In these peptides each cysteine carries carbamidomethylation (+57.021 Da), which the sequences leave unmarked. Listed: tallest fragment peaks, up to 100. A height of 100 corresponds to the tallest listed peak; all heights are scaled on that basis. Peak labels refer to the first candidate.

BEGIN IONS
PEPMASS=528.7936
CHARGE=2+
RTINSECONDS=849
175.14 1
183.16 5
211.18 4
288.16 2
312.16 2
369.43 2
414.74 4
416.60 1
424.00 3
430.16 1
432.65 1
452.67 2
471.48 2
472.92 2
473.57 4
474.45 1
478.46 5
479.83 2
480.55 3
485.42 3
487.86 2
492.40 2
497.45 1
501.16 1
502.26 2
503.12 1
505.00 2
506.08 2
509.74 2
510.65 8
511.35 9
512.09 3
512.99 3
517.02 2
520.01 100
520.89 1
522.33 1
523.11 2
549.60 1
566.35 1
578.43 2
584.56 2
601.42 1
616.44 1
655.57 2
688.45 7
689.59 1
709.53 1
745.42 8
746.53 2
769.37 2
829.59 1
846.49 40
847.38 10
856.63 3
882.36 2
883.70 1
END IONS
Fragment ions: y2 +IR = 288.16, y6 = 688.45, y7 +G = 745.42, y8 +T = 846.49, y8²⁺ = 424.00, y9²⁺ +L = 480.55, b2 +PL = 211.18, b8 = 769.37, y8-H2O²⁺ = 414.74, a2 = 183.16, p-H2O²⁺ = 520.01, y6 iso1 = 689.59, y7 iso1 = 746.53, y8 iso1 = 847.38
Proposed peptide: PLTGSQGQIR - 0.99
Precursor mass error: +0.3 ppm
Backbone bonds with an ion: 5 of 9
Measured neutral mass: 1055.573 Da
Residues whose order the peaks leave open: S5-Q8, I9-R10

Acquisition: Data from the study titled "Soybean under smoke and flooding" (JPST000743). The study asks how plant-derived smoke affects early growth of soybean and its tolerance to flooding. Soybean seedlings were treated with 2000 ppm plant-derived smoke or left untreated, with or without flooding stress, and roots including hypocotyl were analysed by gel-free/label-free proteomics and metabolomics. Conditions of this sample: organism: Glycine max. The protein sample was treated with trypsin for digestion. Analysis was carried out on LTQ Orbitrap. Fragment m/z values are accurate only to about 0.5.